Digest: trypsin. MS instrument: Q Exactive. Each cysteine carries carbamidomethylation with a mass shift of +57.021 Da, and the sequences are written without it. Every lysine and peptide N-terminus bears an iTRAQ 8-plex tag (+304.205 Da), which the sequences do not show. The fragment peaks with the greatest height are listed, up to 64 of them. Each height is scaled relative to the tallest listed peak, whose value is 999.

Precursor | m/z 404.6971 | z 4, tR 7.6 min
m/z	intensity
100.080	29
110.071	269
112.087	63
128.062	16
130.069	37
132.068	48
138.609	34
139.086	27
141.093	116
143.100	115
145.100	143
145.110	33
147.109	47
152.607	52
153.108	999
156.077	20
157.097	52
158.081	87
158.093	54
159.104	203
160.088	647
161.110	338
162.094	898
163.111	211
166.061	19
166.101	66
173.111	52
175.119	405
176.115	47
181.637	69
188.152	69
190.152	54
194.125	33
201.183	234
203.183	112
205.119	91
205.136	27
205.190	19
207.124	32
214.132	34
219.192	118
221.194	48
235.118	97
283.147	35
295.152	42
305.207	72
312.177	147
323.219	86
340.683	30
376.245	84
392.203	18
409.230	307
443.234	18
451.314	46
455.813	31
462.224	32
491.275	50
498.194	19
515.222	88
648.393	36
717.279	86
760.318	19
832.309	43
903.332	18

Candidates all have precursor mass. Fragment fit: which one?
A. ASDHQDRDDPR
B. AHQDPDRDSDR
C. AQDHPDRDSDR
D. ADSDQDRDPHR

Option D.

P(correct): 0.99
Peak labels:
175.119	y1 +R
312.177	y2 +H
409.230	y3 +P
205.119	y3^2
340.683	y5^2 +RD
462.224	y7^2 +QD
376.245	b1 +A
491.275	b2 +D
158.093	y1-NH3
295.152	y2-NH3
392.203	y3-NH3
515.222	internal DQDR
110.071	imm H
112.087	imm R-NH3